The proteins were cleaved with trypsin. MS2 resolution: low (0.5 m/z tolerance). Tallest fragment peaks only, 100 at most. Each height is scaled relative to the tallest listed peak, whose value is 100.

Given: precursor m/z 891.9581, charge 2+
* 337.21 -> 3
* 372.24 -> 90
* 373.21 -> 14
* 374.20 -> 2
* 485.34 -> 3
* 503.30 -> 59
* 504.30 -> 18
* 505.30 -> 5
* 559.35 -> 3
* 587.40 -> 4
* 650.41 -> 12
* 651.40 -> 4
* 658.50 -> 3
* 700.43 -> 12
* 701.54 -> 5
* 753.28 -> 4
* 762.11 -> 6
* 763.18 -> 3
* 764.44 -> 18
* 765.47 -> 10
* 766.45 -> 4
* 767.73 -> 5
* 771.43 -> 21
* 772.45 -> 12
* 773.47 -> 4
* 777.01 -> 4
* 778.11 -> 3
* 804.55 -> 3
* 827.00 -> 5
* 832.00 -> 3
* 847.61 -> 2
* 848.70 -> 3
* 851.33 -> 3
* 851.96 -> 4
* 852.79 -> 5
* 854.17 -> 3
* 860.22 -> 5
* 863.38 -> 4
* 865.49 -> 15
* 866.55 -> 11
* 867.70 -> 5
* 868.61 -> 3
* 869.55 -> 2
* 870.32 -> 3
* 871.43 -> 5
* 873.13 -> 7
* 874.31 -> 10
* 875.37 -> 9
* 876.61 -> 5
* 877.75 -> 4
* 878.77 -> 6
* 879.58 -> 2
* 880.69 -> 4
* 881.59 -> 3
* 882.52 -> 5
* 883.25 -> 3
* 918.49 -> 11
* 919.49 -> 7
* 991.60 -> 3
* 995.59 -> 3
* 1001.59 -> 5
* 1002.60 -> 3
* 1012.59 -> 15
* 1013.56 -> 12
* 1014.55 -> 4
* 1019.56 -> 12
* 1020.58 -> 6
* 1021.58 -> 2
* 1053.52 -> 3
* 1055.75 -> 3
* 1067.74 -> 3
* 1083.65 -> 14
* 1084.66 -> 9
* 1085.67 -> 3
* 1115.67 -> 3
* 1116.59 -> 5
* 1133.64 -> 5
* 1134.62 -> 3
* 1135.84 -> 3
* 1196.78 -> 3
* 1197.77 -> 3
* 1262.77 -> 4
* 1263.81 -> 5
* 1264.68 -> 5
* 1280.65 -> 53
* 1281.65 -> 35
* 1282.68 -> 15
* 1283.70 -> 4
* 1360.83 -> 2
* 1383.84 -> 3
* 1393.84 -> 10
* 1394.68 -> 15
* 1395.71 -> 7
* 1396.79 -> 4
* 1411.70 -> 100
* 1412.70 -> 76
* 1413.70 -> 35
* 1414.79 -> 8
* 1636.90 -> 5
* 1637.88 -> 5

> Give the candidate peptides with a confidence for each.
FIYYLAFTNFMPQK (prob. 90%)

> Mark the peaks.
{"372.24": "y3", "373.21": "y3 13C", "485.34": "y4-H2O", "503.30": "y4", "504.30": "y4 13C", "559.35": "a4", "587.40": "b4", "650.41": "y5", "651.40": "y5 13C", "700.43": "b5", "701.54": "b5 13C", "764.44": "y6", "765.47": "y6 13C", "771.43": "b6", "772.45": "b6 13C", "865.49": "y7", "918.49": "b7", "919.49": "b7 13C", "991.60": "a8", "995.59": "y8-NH3", "1001.59": "b8-H2O", "1002.60": "b8-H2O 13C", "1012.59": "y8", "1013.56": "y8 13C", "1019.56": "b8", "1020.58": "b8 13C", "1083.65": "y9", "1084.66": "y9 13C", "1115.67": "b9-H2O", "1116.59": "b9-NH3", "1133.64": "b9", "1134.62": "b9 13C", "1196.78": "y10", "1280.65": "b10", "1281.65": "b10 13C", "1393.84": "b11-H2O", "1394.68": "b11-NH3", "1395.71": "b11-NH3 13C", "1411.70": "b11", "1412.70": "b11 13C", "1636.90": "b13", "1637.88": "b13 13C"}